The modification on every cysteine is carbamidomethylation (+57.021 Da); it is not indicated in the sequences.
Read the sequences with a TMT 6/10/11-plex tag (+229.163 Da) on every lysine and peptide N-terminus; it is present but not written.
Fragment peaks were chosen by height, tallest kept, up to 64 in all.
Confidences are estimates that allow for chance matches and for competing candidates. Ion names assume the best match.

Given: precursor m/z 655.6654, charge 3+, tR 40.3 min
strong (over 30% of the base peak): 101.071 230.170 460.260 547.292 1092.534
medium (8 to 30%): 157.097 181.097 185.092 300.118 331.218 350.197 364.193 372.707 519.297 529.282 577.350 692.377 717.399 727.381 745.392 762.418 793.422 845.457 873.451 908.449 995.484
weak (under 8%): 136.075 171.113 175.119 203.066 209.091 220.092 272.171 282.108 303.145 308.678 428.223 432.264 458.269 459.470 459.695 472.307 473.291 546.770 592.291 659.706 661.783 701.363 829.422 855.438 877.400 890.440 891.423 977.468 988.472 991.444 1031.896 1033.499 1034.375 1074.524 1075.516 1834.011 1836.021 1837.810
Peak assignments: y2 +NS 220.09; y3 +K 577.35; y4 +D 692.38; y5 +T 793.42; y6 +D 908.45; y7 +S 995.48; y8 +P 1092.53; y8^2 546.77; b1 +T 331.22; b2 +E 460.26; b3 +S 547.29; b5 +PT 745.39; b6 +Q 873.45; y2-17 203.07; y6-18 890.44; y6-17 891.42; y7-18 977.47; y8-18 1074.52; y8-17 1075.52; b3-18 529.28; b5-18 727.38; b6-18 855.44; a2 432.26; a3 519.30; a5 717.40; a6 845.46; int. SP-28 157.10; int. SP 185.09; int. PSD-18 282.11; int. PSD 300.12; int. KN 472.31; int. DK 473.29; Q immonium 101.07; whole tag 230.17
Suggested sequence: TESPTQPSDTDKNS
ID confidence: 99%
Not ruled out: n/a
Elemental formula: C75[13C]8H135N19[15N]2O33; Theoretical neutral mass: 1963.9740 Da; Error: +0.2 ppm; Matched intensity: 76%; Cleavages seen: 11 of 13; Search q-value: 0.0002; Protein: U3 small nucleolar RNA-associated protein 15 homolog (Utp15, Q8C7V3); Protein positions: 515-528; Species: Mus musculus; Order taken from the database: P4-T5, N13-S14

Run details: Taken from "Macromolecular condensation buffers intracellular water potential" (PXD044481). Organism of origin: Mus musculus. Proteolytic enzyme: trypsin. These are HCD spectra acquired on Q Exactive.